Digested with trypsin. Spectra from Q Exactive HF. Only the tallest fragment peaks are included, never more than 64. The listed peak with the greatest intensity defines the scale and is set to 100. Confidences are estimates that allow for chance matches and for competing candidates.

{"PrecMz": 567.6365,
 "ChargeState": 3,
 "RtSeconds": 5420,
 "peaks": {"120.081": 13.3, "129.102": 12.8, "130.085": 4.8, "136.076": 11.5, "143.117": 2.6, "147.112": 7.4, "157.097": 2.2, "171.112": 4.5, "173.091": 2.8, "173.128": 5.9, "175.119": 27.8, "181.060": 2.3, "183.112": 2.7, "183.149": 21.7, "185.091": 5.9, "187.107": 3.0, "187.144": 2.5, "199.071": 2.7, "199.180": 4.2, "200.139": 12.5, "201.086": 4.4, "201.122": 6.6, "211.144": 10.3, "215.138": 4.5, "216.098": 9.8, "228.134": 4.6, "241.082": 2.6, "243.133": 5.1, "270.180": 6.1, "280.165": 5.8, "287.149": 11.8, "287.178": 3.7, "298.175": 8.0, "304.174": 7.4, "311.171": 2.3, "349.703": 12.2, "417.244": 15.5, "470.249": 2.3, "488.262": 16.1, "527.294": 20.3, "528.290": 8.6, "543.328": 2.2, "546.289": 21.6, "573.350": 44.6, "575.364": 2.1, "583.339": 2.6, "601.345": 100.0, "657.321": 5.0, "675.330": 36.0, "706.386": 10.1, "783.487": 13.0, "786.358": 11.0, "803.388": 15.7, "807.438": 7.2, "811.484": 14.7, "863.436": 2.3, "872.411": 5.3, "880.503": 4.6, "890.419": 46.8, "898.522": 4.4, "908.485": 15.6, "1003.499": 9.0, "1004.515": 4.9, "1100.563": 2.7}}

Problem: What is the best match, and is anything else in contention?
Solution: FRPSIPLSQEELER (prob. 0.99)

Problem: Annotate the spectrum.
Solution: 120.081 -> F immonium | 157.097 -> internal PS-CO | 173.128 -> internal SI-CO | 175.119 -> y1+ | 183.112 -> internal SI-H2O | 183.149 -> internal IP-CO | 185.091 -> internal PS | 201.122 -> internal SI | 211.144 -> internal IP | 215.138 -> internal EL-CO | 216.098 -> internal SQ | 243.133 -> internal EL | 280.165 -> internal PSI-H2O | 287.149 -> b2-NH3+ | 298.175 -> internal PSI | 304.174 -> b2+ | 349.703 -> b6++ | 417.244 -> y3+ | 470.249 -> b4-H2O+ | 488.262 -> b4+ | 546.289 -> y4+ | 573.350 -> a5+ | 583.339 -> b5-H2O+ | 601.345 -> b5+ | 657.321 -> y5-H2O+ | 675.330 -> y5+ | 783.487 -> a7+ | 786.358 -> y6-NH3+ | 803.388 -> y6+ | 811.484 -> b7+ | 872.411 -> y7-H2O+ | 880.503 -> b8-H2O+ | 890.419 -> y7+ | 898.522 -> b8+ | 1003.499 -> y8+ | 1100.563 -> y9+

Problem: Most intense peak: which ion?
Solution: The ion at m/z 601.345 is b5+, corresponding to the first 5 residues (FRPSI), charge 1+.

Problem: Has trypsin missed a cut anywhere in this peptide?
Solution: It has none.

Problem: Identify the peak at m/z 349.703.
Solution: m/z 349.703 corresponds to b6++, i.e. the first 6 residues (FRPSIP), charge 2+.